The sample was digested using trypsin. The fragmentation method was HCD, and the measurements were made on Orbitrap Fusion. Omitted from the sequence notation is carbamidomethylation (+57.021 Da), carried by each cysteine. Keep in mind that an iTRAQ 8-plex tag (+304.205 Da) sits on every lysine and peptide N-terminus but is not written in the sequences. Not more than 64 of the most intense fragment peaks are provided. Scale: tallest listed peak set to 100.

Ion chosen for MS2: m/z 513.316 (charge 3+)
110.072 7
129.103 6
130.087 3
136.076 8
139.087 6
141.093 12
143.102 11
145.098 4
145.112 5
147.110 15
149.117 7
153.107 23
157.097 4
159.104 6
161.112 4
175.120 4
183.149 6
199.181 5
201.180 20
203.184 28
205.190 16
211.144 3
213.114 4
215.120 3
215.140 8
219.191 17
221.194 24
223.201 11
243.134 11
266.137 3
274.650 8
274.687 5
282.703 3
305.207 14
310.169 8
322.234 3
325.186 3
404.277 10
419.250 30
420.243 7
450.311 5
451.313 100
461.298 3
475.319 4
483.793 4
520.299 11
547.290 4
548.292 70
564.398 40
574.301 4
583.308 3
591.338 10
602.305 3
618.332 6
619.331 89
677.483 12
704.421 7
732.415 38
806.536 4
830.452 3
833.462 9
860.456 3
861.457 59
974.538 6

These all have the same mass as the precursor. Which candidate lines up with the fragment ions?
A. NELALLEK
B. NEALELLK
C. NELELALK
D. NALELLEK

NEALELLK (B). The number of matched b and y ions is 5 for A, 10 for B, 6 for C and 4 for D.

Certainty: 0.99
Peaks accounted for: 451.313 -> y1 | 564.398 -> y2 | 282.703 -> y2^2 | 677.483 -> y3 | 419.250 -> b1 | 548.292 -> b2 | 619.331 -> b3 | 732.415 -> b4 | 861.457 -> b5 | 974.538 -> b6 | 602.305 -> b3-17 | 520.299 -> a2 | 591.338 -> a3 | 704.421 -> a4 | 833.462 -> a5 | 215.140 -> internal LE-28 | 243.134 -> internal LE